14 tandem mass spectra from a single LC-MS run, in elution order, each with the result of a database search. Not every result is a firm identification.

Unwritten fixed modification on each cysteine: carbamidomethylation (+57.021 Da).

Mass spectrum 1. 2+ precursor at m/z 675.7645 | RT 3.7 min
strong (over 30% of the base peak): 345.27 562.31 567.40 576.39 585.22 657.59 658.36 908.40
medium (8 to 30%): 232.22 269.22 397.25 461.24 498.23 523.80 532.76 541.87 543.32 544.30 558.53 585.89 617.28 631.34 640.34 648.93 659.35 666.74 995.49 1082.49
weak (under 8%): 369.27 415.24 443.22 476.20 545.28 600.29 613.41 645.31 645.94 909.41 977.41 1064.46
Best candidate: GHHESSSGQ[Deamidated]SSSY
Assignment confidence: very likely
Elemental formula: C53H75N17O25
Matched intensity: 26%
Bond coverage: 5 of 12
Measured neutral mass: 1349.514 Da
Identified fragments:
m/z 585.22: b12++
m/z 908.40: b9
m/z 666.74: precursor-H2O++
m/z 541.87: b11++
m/z 995.49: b10
m/z 461.24: b4
m/z 617.28: b6-H2O
m/z 269.22: y2
m/z 1082.49: b11
m/z 498.23: b10++
m/z 1064.46: b11-H2O
m/z 977.41: b10-H2O
m/z 909.41: b9 13C

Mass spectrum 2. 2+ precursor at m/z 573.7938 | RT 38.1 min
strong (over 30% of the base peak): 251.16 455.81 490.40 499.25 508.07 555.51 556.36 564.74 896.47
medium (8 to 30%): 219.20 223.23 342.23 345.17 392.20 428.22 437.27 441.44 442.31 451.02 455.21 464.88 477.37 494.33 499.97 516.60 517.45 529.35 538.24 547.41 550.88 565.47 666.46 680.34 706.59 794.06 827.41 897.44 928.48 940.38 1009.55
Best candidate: HLGKEDFTSL
Assignment confidence: near certain
Elemental formula: C51H79N13O17
Matched intensity: 37%
Bond coverage: 5 of 9
Measured neutral mass: 1145.573 Da
Identified fragments:
m/z 896.47: y8
m/z 564.74: precursor-H2O++
m/z 251.16: b2
m/z 1009.55: y9
m/z 897.44: y8 13C
m/z 827.41: b7
m/z 928.48: b8
m/z 680.34: b6
m/z 464.88: b8++
m/z 223.23: a2
m/z 547.41: b5-H2O
m/z 219.20: y2

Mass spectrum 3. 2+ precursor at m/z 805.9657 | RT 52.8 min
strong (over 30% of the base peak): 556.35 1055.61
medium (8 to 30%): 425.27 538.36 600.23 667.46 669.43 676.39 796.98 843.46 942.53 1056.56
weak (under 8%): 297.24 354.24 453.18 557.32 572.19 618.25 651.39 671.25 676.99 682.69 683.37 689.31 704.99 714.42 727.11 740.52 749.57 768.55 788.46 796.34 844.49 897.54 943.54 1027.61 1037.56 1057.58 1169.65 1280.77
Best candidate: SAGATRAVEVLPKAGAL
Assignment confidence: near certain
Elemental formula: C70H123N21O22
Matched intensity: 82%
Bond coverage: 9 of 16
Measured neutral mass: 1609.917 Da
Identified fragments:
m/z 1055.61: b11
m/z 556.35: y6
m/z 942.53: b10
m/z 1056.56: b11 13C
m/z 796.98: precursor-H2O++
m/z 676.39: b14++
m/z 843.46: b9
m/z 538.36: y6-H2O
m/z 667.46: b14-H2O++
m/z 669.43: y7
m/z 1027.61: a11
m/z 714.42: b8
m/z 943.54: b10 13C
m/z 704.99: b15++
m/z 557.32: y6 13C
m/z 768.55: y8
m/z 897.54: y9
m/z 740.52: b16++
m/z 1280.77: b13
m/z 727.11: y15++
m/z 844.49: b9 13C
m/z 651.39: y7-H2O
m/z 1037.56: b11-H2O

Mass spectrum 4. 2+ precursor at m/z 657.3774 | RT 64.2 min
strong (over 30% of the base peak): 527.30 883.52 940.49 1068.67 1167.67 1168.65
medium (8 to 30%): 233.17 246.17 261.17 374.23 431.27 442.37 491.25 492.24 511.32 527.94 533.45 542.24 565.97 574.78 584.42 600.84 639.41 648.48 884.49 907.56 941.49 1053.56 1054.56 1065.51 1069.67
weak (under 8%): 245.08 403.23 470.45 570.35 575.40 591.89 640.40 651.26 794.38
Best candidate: IFLGPEPKSVVQ
Assignment confidence: near certain
Elemental formula: C62H100N14O17
Matched intensity: 81%
Bond coverage: 6 of 11
Measured neutral mass: 1312.740 Da
Identified fragments:
m/z 1167.67: b11
m/z 940.49: y9
m/z 883.52: y8
m/z 1068.67: b10
m/z 1168.65: b11 13C
m/z 527.30: y10++
m/z 648.48: precursor-H2O++
m/z 1053.56: y10
m/z 261.17: b2
m/z 639.41: y6-H2O or b6-H2O
m/z 941.49: y9 13C
m/z 884.49: y8 13C
m/z 1054.56: y10 13C
m/z 1069.67: b10 13C
m/z 246.17: y2
m/z 442.37: y8++
m/z 584.42: b11++
m/z 233.17: a2
m/z 511.32: b5-NH3
m/z 431.27: b4
m/z 374.23: b3
m/z 542.24: y5-H2O
m/z 600.84: y11++
m/z 591.89: y11-H2O++
m/z 403.23: a4
m/z 575.40: b11-H2O++

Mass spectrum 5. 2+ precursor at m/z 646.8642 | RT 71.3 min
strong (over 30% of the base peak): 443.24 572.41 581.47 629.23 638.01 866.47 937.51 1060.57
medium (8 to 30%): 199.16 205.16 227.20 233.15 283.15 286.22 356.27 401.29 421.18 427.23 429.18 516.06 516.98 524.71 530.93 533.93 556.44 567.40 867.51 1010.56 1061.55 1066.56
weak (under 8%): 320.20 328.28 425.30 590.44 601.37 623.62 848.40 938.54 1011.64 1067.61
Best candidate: LLEAPQGHTITL
Assignment confidence: near certain
Elemental formula: C58H97N15O18
Matched intensity: 65%
Bond coverage: 5 of 11
Measured neutral mass: 1291.714 Da
Identified fragments:
m/z 581.47: b11++ or y11-H2O++
m/z 1060.57: b10
m/z 866.47: y8
m/z 638.01: precursor-H2O++
m/z 937.51: y9
m/z 1061.55: b10 13C
m/z 233.15: y2
m/z 1066.56: y10
m/z 227.20: b2
m/z 429.18: y4-H2O
m/z 533.93: y10++
m/z 867.51: y8 13C
m/z 427.23: b4
m/z 530.93: b10++
m/z 199.16: a2
m/z 356.27: b3
m/z 1067.61: y10 13C
m/z 938.54: y9 13C
m/z 590.44: y11++
m/z 848.40: y8-H2O

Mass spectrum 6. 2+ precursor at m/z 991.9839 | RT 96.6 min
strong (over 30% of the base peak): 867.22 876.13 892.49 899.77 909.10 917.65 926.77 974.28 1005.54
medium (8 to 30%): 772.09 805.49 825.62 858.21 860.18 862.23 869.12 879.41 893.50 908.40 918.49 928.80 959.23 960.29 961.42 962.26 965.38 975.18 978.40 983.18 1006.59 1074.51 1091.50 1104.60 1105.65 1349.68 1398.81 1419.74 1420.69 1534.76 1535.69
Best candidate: STEASTGNMVISKLN[Deamidated]DTTL
Assignment confidence: very likely
Elemental formula: C81H139N21O34S
Matched intensity: 55%
Bond coverage: 10 of 18
Measured neutral mass: 1981.953 Da
Identified fragments:
m/z 926.77: b18++
m/z 876.13: b17++
m/z 892.49: y8
m/z 1005.54: y9
m/z 893.50: y8 13C
m/z 961.42: b10-NH3
m/z 983.18: precursor-H2O++
m/z 1104.60: y10
m/z 825.62: b16++
m/z 1349.68: y12
m/z 805.49: y7
m/z 1091.50: b11
m/z 1006.59: y9 13C
m/z 1420.69: b14 13C
m/z 1419.74: b14
m/z 1074.51: b11-NH3
m/z 862.23: b9-NH3
m/z 1105.65: y10 13C
m/z 879.41: b9
m/z 1534.76: b15
m/z 1535.69: b15 13C
m/z 962.26: b10-NH3 13C
m/z 978.40: b10

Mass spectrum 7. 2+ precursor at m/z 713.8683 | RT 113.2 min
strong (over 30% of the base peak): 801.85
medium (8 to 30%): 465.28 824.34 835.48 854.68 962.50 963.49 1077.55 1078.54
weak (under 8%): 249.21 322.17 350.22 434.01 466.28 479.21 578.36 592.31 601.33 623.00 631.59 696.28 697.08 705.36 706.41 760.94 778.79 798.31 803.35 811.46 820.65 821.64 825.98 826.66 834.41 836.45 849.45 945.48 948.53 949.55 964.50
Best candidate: WYEIEKIPTTF
Assignment confidence: near certain
Elemental formula: C70H99N13O19
Matched intensity: 30%
Bond coverage: 5 of 10
Measured neutral mass: 1425.722 Da
Identified fragments:
m/z 962.50: b7
m/z 465.28: y4
m/z 1077.55: y9
m/z 835.48: y7
m/z 948.53: y8
m/z 466.28: y4 13C
m/z 836.45: y7 13C
m/z 322.17: a2
m/z 479.21: b3
m/z 945.48: b7-NH3
m/z 849.45: b6
m/z 249.21: y2-H2O
m/z 578.36: y5
m/z 592.31: b4

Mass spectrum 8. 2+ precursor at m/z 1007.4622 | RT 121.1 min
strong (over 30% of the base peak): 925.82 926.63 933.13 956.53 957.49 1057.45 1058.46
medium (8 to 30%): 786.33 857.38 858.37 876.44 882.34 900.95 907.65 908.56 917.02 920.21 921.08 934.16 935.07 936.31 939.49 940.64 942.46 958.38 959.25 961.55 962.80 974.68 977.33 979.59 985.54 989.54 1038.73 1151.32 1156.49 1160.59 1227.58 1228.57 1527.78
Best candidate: LSQEEAQAVDQELFNEY at M+1
Assignment confidence: very likely
Elemental formula: C87H129N21O34
Matched intensity: 23%
Bond coverage: 4 of 16
Measured neutral mass: 2012.910 Da (M+1 peak)
Identified fragments:
m/z 956.53: b9
m/z 1057.45: y8
m/z 1058.46: y8 13C
m/z 942.46: y7
m/z 857.38: b8
m/z 1156.49: y9
m/z 1227.58: y10
m/z 939.49: b9-NH3
m/z 786.33: b7

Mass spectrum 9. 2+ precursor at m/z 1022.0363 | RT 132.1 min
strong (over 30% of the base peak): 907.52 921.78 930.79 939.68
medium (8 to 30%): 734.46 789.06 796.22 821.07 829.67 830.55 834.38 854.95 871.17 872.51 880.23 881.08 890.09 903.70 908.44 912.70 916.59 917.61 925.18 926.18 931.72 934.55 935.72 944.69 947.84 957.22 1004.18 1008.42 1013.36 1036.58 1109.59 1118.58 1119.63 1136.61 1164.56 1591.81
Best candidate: SSHPIIVTVTTPDEITSVF
Assignment confidence: very likely
Elemental formula: C92H147N21O31
Matched intensity: 52%
Bond coverage: 6 of 18
Measured neutral mass: 2042.058 Da
Identified fragments:
m/z 930.79: b18-H2O++
m/z 939.68: b18++
m/z 907.52: y8
m/z 908.44: y8 13C
m/z 1118.58: b11-H2O
m/z 890.09: b17++
m/z 1119.63: b11-H2O 13C
m/z 934.55: b9
m/z 916.59: b9-H2O
m/z 734.46: b7
m/z 1136.61: b11
m/z 935.72: b9 13C
m/z 1013.36: precursor-H2O++
m/z 917.61: b9-H2O 13C
m/z 1109.59: y10
m/z 1008.42: y9

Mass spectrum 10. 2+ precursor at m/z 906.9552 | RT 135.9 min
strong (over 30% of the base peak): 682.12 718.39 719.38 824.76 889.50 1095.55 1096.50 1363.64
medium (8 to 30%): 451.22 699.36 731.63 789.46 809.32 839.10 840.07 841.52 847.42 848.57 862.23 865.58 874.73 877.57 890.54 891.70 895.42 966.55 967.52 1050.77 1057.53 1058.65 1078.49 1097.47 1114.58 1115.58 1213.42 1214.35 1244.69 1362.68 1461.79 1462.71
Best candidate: NLAAAEEGPLEPAVVDAF
Assignment confidence: very likely
Elemental formula: C81H125N19O28
Matched intensity: 55%
Bond coverage: 6 of 17
Measured neutral mass: 1811.896 Da
Identified fragments:
m/z 1095.55: b11
m/z 718.39: y7
m/z 1096.50: b11 13C
m/z 719.38: y7 13C
m/z 1362.68: b14
m/z 847.42: y8
m/z 966.55: b10
m/z 848.57: y8 13C
m/z 1114.58: y11
m/z 1462.71: b15 13C
m/z 1057.53: y10
m/z 1078.49: b11-NH3
m/z 1461.79: b15
m/z 1115.58: y11 13C
m/z 699.36: b7
m/z 967.52: b10 13C
m/z 451.22: y4

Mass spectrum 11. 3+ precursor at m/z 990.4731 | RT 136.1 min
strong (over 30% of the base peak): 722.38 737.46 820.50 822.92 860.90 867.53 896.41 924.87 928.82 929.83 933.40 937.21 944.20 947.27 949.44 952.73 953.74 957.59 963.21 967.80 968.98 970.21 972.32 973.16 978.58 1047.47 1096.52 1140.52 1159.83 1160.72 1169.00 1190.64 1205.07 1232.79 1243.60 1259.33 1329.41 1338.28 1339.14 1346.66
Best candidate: QWHPPLPDNYPEGIDLVTDEAEASKF at M+1
Assignment confidence: very likely
Elemental formula: C135H194N32O44
Matched intensity: 22%
Bond coverage: 5 of 25
Measured neutral mass: 2968.397 Da (M+1 peak)
Identified fragments:
m/z 1338.28: b24++
m/z 937.21: b16++
m/z 1259.33: y23++ or b22++
m/z 860.90: y16++
m/z 896.41: y8
m/z 1096.52: y10
m/z 822.92: b14++

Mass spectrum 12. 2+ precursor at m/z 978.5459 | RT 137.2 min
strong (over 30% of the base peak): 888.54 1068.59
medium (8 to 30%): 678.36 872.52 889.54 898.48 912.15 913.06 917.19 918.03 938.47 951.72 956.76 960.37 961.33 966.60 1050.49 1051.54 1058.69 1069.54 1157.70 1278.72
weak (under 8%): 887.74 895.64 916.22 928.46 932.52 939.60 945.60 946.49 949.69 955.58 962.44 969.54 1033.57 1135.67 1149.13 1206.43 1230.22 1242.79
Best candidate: LVLASGDNQGIPIMSSIKL
Assignment confidence: very likely
Elemental formula: C86H150N22O27S
Matched intensity: 57%
Bond coverage: 5 of 18
Measured neutral mass: 1955.077 Da
Identified fragments:
m/z 888.54: y8
m/z 1068.59: b11
m/z 889.54: y8 13C
m/z 1051.54: b11-NH3
m/z 1050.49: b11-H2O
m/z 1058.69: y10
m/z 1278.72: b13
m/z 678.36: y6
m/z 872.52: y17++
m/z 1069.54: b11 13C
m/z 898.48: b9
m/z 938.47: b10-NH3
m/z 955.58: b10
m/z 969.54: precursor-H2O++

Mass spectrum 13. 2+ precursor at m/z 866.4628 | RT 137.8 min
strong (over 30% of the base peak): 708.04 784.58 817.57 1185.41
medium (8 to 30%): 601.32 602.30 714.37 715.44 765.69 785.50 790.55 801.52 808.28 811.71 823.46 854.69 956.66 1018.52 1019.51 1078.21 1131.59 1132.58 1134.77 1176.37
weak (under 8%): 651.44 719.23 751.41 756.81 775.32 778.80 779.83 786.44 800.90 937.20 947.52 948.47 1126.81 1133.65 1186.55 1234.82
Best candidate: GVAIVGN[Deamidated]YTAALPTEAAL
Assignment confidence: toss-up
Measured neutral mass: 1730.911 Da
Identified fragments:
m/z 1131.59: b12
m/z 601.32: y6
m/z 1132.58: b12 13C
m/z 1018.52: b11
m/z 714.37: y7
m/z 1019.51: b11 13C
m/z 602.30: y6 13C
m/z 715.44: y7 13C
m/z 947.52: b10
m/z 948.47: b10 13C
m/z 775.32: b8

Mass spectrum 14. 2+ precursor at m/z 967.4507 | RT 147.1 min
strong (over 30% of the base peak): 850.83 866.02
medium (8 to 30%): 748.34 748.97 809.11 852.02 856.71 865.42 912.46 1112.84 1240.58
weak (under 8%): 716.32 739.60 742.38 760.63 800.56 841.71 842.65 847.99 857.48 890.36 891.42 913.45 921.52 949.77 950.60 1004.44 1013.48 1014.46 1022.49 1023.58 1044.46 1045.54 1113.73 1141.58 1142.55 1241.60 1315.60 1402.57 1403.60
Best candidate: AYPSISSSGATPVFDNIW plus a sodium ion in place of a proton (+21.982 Da), site not determined
Assignment confidence: toss-up
Measured neutral mass: 1932.887 Da
Identified fragments:
m/z 912.46: y7
m/z 913.45: y7 13C
m/z 1402.57: y13
m/z 1022.49: b11
m/z 1013.48: y8
m/z 716.32: y5
m/z 1141.58: y10
m/z 921.52: b10
m/z 1004.44: b11-H2O
m/z 1023.58: b11 13C
m/z 1142.55: y10 13C
m/z 1315.60: y12

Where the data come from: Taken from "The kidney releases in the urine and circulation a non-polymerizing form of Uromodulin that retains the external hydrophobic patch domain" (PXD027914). The sample originates from Homo sapiens. The study asks whether a non-polymerizing form of uromodulin that keeps the external hydrophobic patch (THP+EHP) exists in urine and serum. Uromodulin was immunoprecipitated from human urine (after removing polymerizing THP) or from serum and digested with trypsin or chymotrypsin to map its C terminus by LC-MS/MS with different fragmentation modes. The peptides come from proteins digested with chymotrypsin. Method used for fragmentation: CID. Fragments were measured at unit resolution, so match them within 0.5 m/z.